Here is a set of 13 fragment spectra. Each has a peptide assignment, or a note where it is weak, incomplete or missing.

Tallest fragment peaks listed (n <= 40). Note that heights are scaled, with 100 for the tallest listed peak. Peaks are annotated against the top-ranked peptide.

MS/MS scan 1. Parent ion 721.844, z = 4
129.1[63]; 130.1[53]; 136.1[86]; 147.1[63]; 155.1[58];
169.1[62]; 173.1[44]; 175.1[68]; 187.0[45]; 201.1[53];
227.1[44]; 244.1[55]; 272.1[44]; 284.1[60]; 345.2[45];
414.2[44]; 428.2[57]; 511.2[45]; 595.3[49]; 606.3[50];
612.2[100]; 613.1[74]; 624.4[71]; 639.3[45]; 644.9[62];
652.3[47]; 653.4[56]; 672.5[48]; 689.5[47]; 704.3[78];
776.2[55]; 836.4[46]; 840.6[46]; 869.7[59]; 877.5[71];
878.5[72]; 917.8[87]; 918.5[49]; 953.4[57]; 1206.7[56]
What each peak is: 147.1 -> y1; 345.2 -> y3; 878.5 -> y7; 644.9 -> y18+++; 227.1 -> b2; 953.4 -> b9; 129.1 -> y1-H2O; 414.2 -> y4-H3PO4; 624.4 -> y6-H3PO4; 877.5 -> y8-H3PO4; 1206.7 -> y11-H3PO4; 917.8 -> y17++ or y18-H3PO4++
Peptide: EPEQEGPSVPGEGSTVESLPRPLS[Phospho]PTK (0.98)

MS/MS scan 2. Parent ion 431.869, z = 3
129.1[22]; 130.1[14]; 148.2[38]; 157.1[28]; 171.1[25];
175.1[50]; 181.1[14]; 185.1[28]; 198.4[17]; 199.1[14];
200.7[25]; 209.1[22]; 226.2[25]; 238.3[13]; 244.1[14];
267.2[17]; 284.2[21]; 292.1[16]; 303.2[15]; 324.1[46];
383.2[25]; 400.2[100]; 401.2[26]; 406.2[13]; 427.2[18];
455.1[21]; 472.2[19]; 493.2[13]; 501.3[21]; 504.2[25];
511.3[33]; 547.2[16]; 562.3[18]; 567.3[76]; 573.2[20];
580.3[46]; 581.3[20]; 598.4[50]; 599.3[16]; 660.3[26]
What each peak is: 175.1 -> y1; 303.2 -> y2; 400.2 -> y3; 501.3 -> y4; 598.4 -> y5; 427.2 -> y7++; 244.1 -> b2; 171.1 -> b3++; 157.1 -> y1-H2O; 226.2 -> b2-H2O; 324.1 -> b3-NH3; 129.1 -> a1; 383.2 -> y6++ or y3-NH3; 511.3 -> b10-H3PO4++ or b5-H2O; 401.2 -> y3 isotope; 599.3 -> y5 isotope
Peptide: RSPTSS[Phospho]PTPQR (0.35); else RS[Phospho]PTSSPTPQR (0.30); else RSPTS[Phospho]SPTPQR (0.15); else RSPT[Phospho]SSPTPQR (0.15)

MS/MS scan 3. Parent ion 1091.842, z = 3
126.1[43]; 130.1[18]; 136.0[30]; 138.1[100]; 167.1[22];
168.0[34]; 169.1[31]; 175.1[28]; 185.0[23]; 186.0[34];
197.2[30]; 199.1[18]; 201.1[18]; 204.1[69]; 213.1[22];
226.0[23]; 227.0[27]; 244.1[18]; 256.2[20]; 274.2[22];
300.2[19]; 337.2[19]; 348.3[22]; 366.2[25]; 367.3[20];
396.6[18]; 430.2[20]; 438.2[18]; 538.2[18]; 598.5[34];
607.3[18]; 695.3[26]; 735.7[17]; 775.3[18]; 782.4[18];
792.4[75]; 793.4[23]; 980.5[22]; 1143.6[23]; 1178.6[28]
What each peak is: nothing assigned
Peptide: none found

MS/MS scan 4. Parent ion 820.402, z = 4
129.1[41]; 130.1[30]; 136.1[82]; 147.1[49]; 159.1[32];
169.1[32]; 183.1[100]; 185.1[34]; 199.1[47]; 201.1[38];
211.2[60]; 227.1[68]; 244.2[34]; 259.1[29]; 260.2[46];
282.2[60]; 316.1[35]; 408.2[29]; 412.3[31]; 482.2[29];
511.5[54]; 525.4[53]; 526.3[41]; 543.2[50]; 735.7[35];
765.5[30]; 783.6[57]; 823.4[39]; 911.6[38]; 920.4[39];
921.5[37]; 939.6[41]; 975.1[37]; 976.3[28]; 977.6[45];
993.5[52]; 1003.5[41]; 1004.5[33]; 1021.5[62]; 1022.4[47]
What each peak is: nothing assigned
Peptide: none found

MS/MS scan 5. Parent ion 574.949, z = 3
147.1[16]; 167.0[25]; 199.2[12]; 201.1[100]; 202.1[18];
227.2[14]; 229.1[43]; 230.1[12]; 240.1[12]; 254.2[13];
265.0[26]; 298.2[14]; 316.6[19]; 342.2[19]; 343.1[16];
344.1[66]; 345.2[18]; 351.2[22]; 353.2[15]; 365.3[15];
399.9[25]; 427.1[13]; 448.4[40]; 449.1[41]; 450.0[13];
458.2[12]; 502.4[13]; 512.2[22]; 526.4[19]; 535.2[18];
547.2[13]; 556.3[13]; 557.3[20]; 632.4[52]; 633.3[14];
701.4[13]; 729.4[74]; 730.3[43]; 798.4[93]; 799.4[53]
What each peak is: 448.4 -> y4; 535.2 -> y5; 632.4 -> y6; 449.1 -> y8++; 229.1 -> b2; 344.1 -> b3; 701.4 -> y7-H3PO4; 399.9 -> y8-H3PO4++; 201.1 -> a2; 633.3 -> y6 isotope
Peptide: DLDLLASVPS[Phospho]PSSVSR (0.95)

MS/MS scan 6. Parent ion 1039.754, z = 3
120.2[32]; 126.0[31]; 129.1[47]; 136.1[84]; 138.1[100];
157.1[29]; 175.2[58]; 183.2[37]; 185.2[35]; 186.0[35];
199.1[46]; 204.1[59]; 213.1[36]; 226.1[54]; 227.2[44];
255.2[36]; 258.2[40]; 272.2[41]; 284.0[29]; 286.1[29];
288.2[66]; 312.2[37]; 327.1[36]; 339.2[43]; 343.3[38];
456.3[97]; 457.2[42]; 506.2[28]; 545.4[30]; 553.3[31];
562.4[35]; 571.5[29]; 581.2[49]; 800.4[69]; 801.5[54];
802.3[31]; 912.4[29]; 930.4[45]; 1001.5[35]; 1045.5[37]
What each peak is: nothing assigned
Peptide: no confident match

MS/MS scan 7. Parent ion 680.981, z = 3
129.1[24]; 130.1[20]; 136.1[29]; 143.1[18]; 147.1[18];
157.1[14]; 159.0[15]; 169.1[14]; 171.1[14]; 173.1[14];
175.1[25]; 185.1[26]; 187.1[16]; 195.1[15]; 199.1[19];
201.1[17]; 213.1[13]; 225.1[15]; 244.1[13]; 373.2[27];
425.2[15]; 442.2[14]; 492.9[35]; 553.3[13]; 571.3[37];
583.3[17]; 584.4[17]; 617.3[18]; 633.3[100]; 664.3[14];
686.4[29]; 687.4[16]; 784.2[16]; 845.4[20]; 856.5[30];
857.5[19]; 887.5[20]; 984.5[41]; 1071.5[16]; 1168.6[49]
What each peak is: 175.1 -> y1; 373.2 -> y3; 187.1 -> y3++; 784.2 -> y6; 201.1 -> b2; 425.2 -> b4; 213.1 -> b4++; 845.4 -> b8; 157.1 -> y1-H2O; 442.2 -> y4-H3PO4; 571.3 -> y5-H3PO4; 686.4 -> y6-H3PO4; 856.5 -> y8-H3PO4; 173.1 -> a2; 136.1 -> imm Y; 687.4 -> y6-H3PO4 isotope; 857.5 -> y8-H3PO4 isotope
Peptide: ISHSLYSGIEGLDES[Phospho]PTR (0.98)

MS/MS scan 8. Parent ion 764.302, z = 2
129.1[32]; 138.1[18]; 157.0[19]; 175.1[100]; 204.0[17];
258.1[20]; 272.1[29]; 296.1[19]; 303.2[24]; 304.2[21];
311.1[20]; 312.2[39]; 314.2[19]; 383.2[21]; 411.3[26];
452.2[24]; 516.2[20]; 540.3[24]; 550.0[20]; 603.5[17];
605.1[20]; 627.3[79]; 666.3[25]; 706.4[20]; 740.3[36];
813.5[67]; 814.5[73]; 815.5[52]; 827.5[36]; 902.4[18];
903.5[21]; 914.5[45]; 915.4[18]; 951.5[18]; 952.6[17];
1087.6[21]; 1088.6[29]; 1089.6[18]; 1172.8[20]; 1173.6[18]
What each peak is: 312.2 -> y2; 411.3 -> y3; 540.3 -> y4; 627.3 -> y5; 740.3 -> y6; 827.5 -> y7; 914.5 -> y8; 157.0 -> y1-H2O; 550.0 -> y10-H3PO4++; 314.2 -> b3-H2O; 516.2 -> b5-H3PO4; 175.1 -> y1 or a2; 915.4 -> y8 isotope
Peptide: SDES[Phospho]DSSLSEVHR (0.65); else S[Phospho]DESDSSLSEVHR (0.35)

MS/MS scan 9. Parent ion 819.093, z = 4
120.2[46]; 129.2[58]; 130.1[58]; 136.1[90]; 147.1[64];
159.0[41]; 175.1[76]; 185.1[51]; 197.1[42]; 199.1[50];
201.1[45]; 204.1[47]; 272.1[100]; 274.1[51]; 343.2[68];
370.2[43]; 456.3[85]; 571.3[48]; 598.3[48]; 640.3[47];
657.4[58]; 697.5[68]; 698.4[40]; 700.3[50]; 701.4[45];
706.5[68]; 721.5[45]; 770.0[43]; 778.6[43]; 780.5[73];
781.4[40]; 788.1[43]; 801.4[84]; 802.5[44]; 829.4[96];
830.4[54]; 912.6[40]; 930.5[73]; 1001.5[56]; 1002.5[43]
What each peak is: 175.1 -> y1; 272.1 -> y2; 343.2 -> y3; 456.3 -> y4; 571.3 -> y5; 700.3 -> y6; 801.4 -> y7; 930.5 -> y8; 1001.5 -> y9; 598.3 -> b10++; 706.5 -> b12++; 657.4 -> b12-H3PO4++; 129.2 -> a1; 120.2 -> imm F; 136.1 -> imm Y; 802.5 -> y7 isotope; 1002.5 -> y9 isotope
Peptide: RTDSTHSS[Phospho]NESEYTFSSEFAETEDIAPR (0.25); else RTDSTHS[Phospho]SNESEYTFSSEFAETEDIAPR (0.25); else RTDS[Phospho]THSSNESEYTFSSEFAETEDIAPR (0.15); else RTDST[Phospho]HSSNESEYTFSSEFAETEDIAPR (0.10); else none of these (0.25)

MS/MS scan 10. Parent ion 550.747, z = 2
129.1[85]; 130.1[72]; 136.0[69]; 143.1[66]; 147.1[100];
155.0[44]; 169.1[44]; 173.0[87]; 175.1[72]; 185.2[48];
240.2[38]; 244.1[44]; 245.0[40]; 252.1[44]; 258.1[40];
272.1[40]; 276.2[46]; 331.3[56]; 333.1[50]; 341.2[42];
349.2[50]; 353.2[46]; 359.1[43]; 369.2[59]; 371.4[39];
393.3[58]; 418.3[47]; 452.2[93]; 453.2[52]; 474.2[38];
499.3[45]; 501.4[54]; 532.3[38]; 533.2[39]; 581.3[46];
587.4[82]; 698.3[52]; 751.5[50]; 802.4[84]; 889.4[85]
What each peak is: 147.1 -> y1; 276.2 -> y2; 129.1 -> y1-H2O; 474.2 -> y4-H3PO4; 587.4 -> y5-H3PO4; 802.4 -> y7-H3PO4; 889.4 -> y8-H3PO4; 173.0 -> a2
Peptide: LSSQLS[Phospho]EEK (0.95)

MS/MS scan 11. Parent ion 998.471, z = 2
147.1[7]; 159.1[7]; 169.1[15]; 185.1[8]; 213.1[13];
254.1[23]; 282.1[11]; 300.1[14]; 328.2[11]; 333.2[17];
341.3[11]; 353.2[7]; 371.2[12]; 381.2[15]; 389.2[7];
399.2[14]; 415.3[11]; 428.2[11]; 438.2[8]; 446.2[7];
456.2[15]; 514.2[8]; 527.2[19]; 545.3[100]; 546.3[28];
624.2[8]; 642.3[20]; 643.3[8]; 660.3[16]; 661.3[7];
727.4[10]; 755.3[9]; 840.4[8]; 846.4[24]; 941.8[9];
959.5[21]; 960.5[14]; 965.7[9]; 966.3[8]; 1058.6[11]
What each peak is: 147.1 -> y1; 333.2 -> y3; 545.3 -> y5; 660.3 -> y6; 846.4 -> y7; 959.5 -> y8; 1058.6 -> y9; 300.1 -> b3; 527.2 -> y5-H2O; 642.3 -> y6-H2O; 282.1 -> b3-H2O; 727.4 -> b8-H3PO4; 840.4 -> b9-H3PO4; 159.1 -> imm W; 546.3 -> y5 isotope; 661.3 -> y6 isotope; 960.5 -> y8 isotope
Peptide: ISVGS[Phospho]DADLVIWDPDSVK (0.85); else IS[Phospho]VGSDADLVIWDPDSVK (0.10)

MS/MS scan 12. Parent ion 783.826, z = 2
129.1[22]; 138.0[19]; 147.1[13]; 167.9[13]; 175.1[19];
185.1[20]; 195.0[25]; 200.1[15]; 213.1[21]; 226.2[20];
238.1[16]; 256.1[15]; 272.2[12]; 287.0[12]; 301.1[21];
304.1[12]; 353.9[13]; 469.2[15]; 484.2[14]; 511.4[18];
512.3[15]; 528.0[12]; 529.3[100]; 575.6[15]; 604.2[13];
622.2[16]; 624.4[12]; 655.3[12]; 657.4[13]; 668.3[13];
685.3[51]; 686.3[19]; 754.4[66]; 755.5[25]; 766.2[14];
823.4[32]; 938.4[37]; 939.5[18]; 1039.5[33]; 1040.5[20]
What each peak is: 175.1 -> y1; 304.1 -> y2; 529.3 -> y4; 657.4 -> y5; 754.4 -> y6; 823.4 -> y7-H3PO4; 938.4 -> y8-H3PO4; 1039.5 -> y9-H3PO4; 213.1 -> b2-H2O; 755.5 -> y6 isotope; 939.5 -> y8-H3PO4 isotope; 1040.5 -> y9-H3PO4 isotope
Peptide: ETAQTDS[Phospho]PQPQER (0.95)

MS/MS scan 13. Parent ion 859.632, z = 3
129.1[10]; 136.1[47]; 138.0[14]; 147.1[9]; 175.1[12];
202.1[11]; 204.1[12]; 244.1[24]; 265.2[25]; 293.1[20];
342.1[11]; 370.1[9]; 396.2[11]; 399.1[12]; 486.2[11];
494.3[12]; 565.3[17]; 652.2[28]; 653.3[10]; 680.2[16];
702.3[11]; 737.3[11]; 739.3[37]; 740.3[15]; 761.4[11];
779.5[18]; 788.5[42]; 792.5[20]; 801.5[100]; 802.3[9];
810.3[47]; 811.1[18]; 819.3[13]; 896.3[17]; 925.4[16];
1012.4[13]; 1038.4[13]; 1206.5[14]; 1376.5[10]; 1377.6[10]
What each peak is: 175.1 -> y1; 494.3 -> y4; 565.3 -> y5; 739.3 -> y7; 370.1 -> y7++; 810.3 -> y8; 925.4 -> y9; 1012.4 -> y10; 293.1 -> b2; 147.1 -> b2++; 680.2 -> b5; 265.2 -> a2; 652.2 -> y6 or a5; 136.1 -> imm Y; 740.3 -> y7 isotope
Peptide: YES[Phospho]YGMHSDDDANSDASSACSER (0.60); else YESYGMHS[Phospho]DDDANSDASSACSER (0.20); else YESY[Phospho]GMHSDDDANSDASSACSER (0.20)

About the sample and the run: Sample species: Mus musculus. The measurements were made on Orbitrap Fusion Lumos. MS2 resolution: low (0.5 m/z tolerance).